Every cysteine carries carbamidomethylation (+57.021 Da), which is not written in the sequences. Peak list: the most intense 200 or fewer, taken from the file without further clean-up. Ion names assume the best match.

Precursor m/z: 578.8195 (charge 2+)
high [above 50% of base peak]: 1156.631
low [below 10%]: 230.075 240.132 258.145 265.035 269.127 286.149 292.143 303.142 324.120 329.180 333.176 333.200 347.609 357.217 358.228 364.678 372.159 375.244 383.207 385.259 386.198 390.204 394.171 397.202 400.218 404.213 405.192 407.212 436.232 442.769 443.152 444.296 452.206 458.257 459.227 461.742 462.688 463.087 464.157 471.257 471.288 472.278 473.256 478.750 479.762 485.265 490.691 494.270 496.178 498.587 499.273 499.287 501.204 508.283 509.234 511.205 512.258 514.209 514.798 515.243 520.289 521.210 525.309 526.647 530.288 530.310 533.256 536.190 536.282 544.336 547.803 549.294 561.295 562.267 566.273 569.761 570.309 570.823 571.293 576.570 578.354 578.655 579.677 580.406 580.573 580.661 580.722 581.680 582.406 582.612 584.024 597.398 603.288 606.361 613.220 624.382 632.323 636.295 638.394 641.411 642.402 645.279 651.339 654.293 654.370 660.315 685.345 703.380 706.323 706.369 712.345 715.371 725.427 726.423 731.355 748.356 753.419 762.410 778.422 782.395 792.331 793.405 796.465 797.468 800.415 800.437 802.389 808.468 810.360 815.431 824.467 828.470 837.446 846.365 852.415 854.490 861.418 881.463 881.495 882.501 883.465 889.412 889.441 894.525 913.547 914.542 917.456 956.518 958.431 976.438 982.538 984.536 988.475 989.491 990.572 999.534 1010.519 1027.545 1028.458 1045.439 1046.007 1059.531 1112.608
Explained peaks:
333.176 → y3+ +GEK
404.213 → y4+ +A
533.256 → y5+ +E
632.323 → y6+ +V
800.415 → y8+ +PA
956.518 → y9+ +R
525.309 → b5+
624.382 → b6+ +V
753.419 → b7+ +E
824.467 → b8+ +A
1010.519 → b10+ +GE
258.145 → y2-H2O+
386.198 → y4-H2O+
515.243 → y5-H2O+
685.345 → y7-H2O+
782.395 → y8-H2O+
508.283 → b5-NH3+
725.427 → a7+
796.465 → a8+
570.309 → parent-NH3++
1156.631 → parent+
797.468 → a8+ M+1
Best match: VTRPAVEAGEK
Certainty: 99%
Other contenders: none
Formula: C49H85N15O17
Explained intensity: 62%
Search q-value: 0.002
Protein: PhoH-like protein (phoH, A0A0H3C556)
Position in protein: 154-164
Species: Caulobacter vibrioides
Cleavage: one end was not made by the enzyme
Order taken from the database: V1-T2, P4-A5, G9-E10

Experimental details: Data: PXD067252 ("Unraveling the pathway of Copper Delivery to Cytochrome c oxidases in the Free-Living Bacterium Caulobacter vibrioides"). Sample from Caulobacter vibrioides NA1000. Sample conditions: strain: NA1000; material: whole cells. Digest: trypsin. The experiment used timsTOF Pro as its mass spectrometer.